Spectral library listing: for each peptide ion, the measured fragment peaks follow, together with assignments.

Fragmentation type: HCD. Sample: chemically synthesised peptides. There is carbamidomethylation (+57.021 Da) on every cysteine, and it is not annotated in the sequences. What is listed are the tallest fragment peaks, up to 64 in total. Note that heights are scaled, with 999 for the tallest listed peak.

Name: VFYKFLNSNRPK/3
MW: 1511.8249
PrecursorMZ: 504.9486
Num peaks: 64
102.0545 33
110.0713 223
112.0749 61
112.0862 40 imm R-NH3
120.0808 718 imm F
129.1022 999 y1-H2O
130.0863 157 y1-NH3
133.0423 34
136.0757 427 imm Y
140.0699 64
141.1015 42
147.1126 194 y1
156.0760 43
158.0918 33
159.0910 95
171.0760 33
171.1113 48
173.1277 40
175.1190 236
183.1479 39
199.1796 44
201.1225 89
216.1339 47
219.1487 200 a2
226.1546 43 y2-H2O
229.1176 54
231.1488 33
244.1648 69 y2
247.1431 64 b2
276.1682 42 internal KF
283.1427 120
292.1639 98 y5-H2O^2
294.1796 42
439.2337 64 internal FYK
447.2637 88
473.2452 49
483.6212 69
514.3053 40 y4
527.2820 40
549.3083 45
552.3203 110 y9^2
572.2953 39
586.3075 68
587.2921 41
597.2931 34
601.3439 103 y5
633.8493 63 y10^2
659.3357 41
698.3561 60 y6-NH3
709.3475 39
715.3857 158 y6
718.3716 49
732.3917 57
742.4262 58
767.4485 81
780.3833 75
811.4464 37 y7-NH3
828.4711 160 y7
840.4282 48
847.4423 47
881.4384 49
958.5070 70 y8-NH3
975.5362 370 y8
1103.6315 67 y9
Match confidence: 99%